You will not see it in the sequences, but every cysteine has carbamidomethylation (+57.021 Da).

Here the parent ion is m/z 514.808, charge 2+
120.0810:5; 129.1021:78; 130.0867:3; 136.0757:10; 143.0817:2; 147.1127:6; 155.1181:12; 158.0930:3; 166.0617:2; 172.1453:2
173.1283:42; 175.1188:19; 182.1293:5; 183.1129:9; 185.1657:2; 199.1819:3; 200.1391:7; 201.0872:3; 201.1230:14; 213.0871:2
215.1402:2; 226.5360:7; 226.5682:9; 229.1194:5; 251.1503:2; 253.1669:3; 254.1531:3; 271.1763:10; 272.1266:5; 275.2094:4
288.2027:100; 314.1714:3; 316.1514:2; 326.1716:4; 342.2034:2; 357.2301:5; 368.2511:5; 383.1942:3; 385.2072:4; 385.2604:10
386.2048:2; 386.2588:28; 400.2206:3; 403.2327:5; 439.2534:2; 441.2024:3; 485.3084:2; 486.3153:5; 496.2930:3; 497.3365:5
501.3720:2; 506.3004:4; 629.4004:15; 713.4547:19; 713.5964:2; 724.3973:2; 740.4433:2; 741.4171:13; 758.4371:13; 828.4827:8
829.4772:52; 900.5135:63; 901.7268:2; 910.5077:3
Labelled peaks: {"y1 +R": 175.1188, "y2 +L": 288.2027, "y3 +D": 403.2327, "y5 +LI": 629.4004, "y6 +E": 758.4371, "y7 +A": 829.4772, "y8 +A": 900.5135, "b2 +KA": 200.1391, "b3 +A": 271.1763, "b4 +E": 400.2206, "b7 +LID": 741.4171, "y1-NH3": 158.0930, "y3-NH3": 386.2048, "b2-H2O": 182.1293, "b2-NH3": 183.1129, "b3-H2O": 253.1669, "b3-NH3": 254.1531, "b4-NH3": 383.1942, "a2": 172.1453, "parent-NH3^2": 506.3004, "internal-AA": 143.0817, "internal-AE": 201.0872, "internal-ID": 229.1194, "internal-AEL": 314.1714, "internal-LID": 342.2034, "internal-AAEL": 385.2072}
Candidate: KAAELIDLR, probability 99%
Modified residues: none; Calculated monoisotopic mass: 1027.6026 Da; Explained intensity: 53%; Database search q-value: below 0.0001; Precursor neutral mass: 1027.601 Da
Apparently also in the isolation window: SLDPDILKK, 2+, precursor 514.80. Ions: y1 147.1127, b2 201.1230, y2 275.2094, b3 316.1514, y4 501.3720, y6 713.4547, y7 828.4827

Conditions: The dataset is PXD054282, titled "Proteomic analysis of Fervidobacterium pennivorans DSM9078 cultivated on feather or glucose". Biological source: Fervidobacterium pennivorans DSM 9078. Sample details: strain: DSM 9078; genome: CP003260. Protease: trypsin. Spectra from Orbitrap Exploris 480.